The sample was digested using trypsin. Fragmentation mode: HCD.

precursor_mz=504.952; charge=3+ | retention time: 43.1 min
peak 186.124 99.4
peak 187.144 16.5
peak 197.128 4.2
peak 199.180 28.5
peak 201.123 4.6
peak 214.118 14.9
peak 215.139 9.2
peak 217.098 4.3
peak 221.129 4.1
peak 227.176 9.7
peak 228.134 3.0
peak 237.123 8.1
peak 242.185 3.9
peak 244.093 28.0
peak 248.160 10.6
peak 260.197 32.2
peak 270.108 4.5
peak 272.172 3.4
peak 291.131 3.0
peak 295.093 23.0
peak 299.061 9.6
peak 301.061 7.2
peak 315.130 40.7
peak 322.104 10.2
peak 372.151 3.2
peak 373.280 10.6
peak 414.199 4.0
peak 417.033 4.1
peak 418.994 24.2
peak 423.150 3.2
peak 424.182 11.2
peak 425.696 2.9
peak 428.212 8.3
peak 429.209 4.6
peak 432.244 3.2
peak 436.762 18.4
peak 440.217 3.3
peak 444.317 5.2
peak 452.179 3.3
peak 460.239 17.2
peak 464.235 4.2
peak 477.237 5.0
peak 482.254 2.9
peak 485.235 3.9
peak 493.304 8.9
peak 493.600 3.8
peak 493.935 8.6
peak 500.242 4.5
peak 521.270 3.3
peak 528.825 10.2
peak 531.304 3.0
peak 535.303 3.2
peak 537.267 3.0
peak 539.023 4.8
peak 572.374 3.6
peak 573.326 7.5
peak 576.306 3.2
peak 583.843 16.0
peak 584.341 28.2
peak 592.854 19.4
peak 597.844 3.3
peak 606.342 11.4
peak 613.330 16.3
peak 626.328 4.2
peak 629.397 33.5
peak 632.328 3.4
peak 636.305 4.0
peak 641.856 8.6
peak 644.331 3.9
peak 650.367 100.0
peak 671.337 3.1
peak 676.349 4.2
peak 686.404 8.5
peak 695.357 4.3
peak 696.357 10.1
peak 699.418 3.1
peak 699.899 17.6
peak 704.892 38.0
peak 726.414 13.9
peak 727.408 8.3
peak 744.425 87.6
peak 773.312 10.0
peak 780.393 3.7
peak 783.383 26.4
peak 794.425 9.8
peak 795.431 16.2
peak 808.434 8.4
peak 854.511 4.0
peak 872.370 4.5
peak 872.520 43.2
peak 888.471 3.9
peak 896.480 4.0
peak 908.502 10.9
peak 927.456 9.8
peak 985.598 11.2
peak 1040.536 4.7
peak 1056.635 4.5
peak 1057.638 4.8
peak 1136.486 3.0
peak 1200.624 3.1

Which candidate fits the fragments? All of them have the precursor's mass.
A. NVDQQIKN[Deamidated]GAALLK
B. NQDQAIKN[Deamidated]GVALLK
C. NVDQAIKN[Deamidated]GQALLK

C, namely NVDQAIKN[Deamidated]GQALLK. Matches among the b and y ions: 11 for A, 5 for B and 17 for C.

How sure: near certain
Fragment ions: y12++ = 650.367, a2+ = 186.124, y7+ = 744.425, y8+ = 872.520, int. DQA = 315.130, y6+ = 629.397, y2+ = 260.197, int. LL-CO = 199.180, y11-NH3++ = 584.341, int. DQ = 244.093, y11++ = 592.854, y8++ = 436.762, y13++ = 699.899, y3++ = 187.144, b2+ = 214.118, y9+ = 985.598, y3+ = 373.280, y10++ = 528.825, int. LL = 227.176, y9++ = 493.304, y12-NH3++ = 641.856, int. DQAI = 428.212, y4+ = 444.317, y10+ 13C = 1057.638, int. KN[Deamidated]GQ = 429.209, y10+ = 1056.635, int. VDQA = 414.199, y2-H2O+ = 242.185, y5+ = 572.374, int. N[Deamidated]GQA = 372.151